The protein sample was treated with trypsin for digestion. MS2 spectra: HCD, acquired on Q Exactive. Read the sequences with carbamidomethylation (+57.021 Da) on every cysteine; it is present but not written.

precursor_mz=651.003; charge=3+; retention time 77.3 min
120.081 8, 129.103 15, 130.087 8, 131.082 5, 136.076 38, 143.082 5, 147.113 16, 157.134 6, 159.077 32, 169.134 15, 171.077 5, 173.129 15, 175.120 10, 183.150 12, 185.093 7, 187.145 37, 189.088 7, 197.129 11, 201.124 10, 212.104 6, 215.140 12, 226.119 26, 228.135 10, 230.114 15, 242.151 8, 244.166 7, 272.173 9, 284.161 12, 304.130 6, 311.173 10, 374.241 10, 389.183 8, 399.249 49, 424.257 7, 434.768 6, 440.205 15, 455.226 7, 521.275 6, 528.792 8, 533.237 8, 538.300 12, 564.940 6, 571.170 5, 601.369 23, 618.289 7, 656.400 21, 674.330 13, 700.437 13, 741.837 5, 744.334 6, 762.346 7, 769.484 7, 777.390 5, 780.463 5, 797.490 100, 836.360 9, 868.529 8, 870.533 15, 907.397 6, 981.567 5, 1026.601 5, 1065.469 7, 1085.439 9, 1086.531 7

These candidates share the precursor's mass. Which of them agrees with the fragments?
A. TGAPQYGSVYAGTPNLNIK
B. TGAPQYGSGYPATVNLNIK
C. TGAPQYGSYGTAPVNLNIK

Choose C, TGAPQYGSYGTAPVNLNIK.

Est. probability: 99%
Explained peaks: 129.103 is y1-H2O | 130.087 is y1-NH3 | 131.082 is a2 | 136.076 is imm. Y | 147.113 is y1 | 159.077 is b2 | 169.134 is int PV-CO | 197.129 is int PV | 212.104 is b3-H2O | 226.119 is int PQ | 228.135 is int NL | 230.114 is b3 | 244.166 is y4^2 | 311.173 is int PVN | 374.241 is y3 | 389.183 is int PQY | 399.249 is y7^2 | 424.257 is int PVNL | 434.768 is y8^2 | 455.226 is b5 | 533.237 is int PQYGS | 538.300 is int PVNLN | 601.369 is y5 | 618.289 is b6 | 700.437 is y6 | 744.334 is b8-H2O | 762.346 is b8 | 780.463 is y7-NH3 | 797.490 is y7 | 868.529 is y8 | 907.397 is b9-H2O | 1026.601 is y10 | 1065.469 is b11-H2O